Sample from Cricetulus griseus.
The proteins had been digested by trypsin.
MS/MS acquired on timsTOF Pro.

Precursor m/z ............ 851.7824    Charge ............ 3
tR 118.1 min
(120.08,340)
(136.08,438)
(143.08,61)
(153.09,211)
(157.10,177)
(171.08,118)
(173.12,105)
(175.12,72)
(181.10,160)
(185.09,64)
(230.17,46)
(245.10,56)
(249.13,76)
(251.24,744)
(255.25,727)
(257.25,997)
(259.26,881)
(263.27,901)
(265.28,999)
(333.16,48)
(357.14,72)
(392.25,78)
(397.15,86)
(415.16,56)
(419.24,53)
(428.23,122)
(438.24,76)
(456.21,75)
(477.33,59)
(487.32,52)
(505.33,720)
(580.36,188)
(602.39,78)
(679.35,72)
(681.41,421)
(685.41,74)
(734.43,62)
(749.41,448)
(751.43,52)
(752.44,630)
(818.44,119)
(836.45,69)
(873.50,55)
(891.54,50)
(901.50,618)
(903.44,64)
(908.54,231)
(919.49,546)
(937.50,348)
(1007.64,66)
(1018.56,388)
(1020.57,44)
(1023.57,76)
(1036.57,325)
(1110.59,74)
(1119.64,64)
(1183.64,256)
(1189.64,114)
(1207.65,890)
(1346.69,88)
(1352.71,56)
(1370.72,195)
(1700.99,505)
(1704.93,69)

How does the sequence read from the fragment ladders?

The neutral mass calculated from the precursor m/z 851.7824 and charge 3+ is 2552.325 Da.

y ladder as read from the C-terminus, with water plus a proton (19.018) as the base:
y2 580.36: +561.34 = a gap that fits E + K(+304.21) (order open)
y3 681.41: +101.05 = T
y4 752.44: +71.03 = A
y ion 908.54: +156.10 = a gap that fits R, or G + V (order open)
y ion 1023.57: +115.03 = D
y ion 1110.59: +87.02 = S
y ion 1207.65: +97.06 = P
y ion 1370.72: +163.07 = Y
Whole peptide (MH+) minus the last y ion: 1182.61 = residues not identified by this step

We read the b series from the N-terminus, starting from a proton (1.007):
b1 392.25: +391.24 = S with the terminal +304.21
b2 505.33: +113.08 = L/I
b3 602.39: +97.06 = P
b4 749.41: +147.02 = M(+15.99)
b5 836.45: +87.04 = S
b6 937.50: +101.05 = T
b7 1036.57: +99.07 = V
b8 1183.64: +147.07 = F
b9 1346.69: +163.05 = Y

Combined: [+304.2071]-SLPM[+15.9949]STVFYPSD[156.10 Da]AT[561.34 Da]. These steps give only the mass of each gap. I and L are not distinguished.

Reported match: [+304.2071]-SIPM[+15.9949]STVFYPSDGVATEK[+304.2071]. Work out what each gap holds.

Gap 156.10 -> GV (156.090)
Gap 561.34 -> EK[+304.2071] (561.345)
Calculated mass 2552.333 Da; observed 2552.325 Da.

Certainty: high, 99%
Peak identities: 580.36 -> y2 +EK[+304.2071], 681.41 -> y3 +T, 752.44 -> y4 +A, 908.54 -> y6 +GV, 1023.57 -> y7 +D, 1110.59 -> y8 +S, 1207.65 -> y9 +P, 1370.72 -> y10 +Y, 392.25 -> b1 +[+304.2071]-S, 505.33 -> b2 +I, 602.39 -> b3 +P, 749.41 -> b4 +M[+15.9949], 836.45 -> b5 +S, 937.50 -> b6 +T, 1036.57 -> b7 +V, 1183.64 -> b8 +F, 1346.69 -> b9 +Y, 734.43 -> y4-18, 1189.64 -> y9-18, 1352.71 -> y10-18, 487.32 -> b2-18, 818.44 -> b5-18, 873.50 -> b6-64, 919.49 -> b6-18, 1018.56 -> b7-18, 1119.64 -> b8-64, 477.33 -> a2, 157.10 -> int(GV), 185.09 -> int(PS), 245.10 -> int(PM[+15.9949]), 357.14 -> int(PSDG), 456.21 -> int(PSDGV), 120.08 -> F immonium, 136.08 -> Y immonium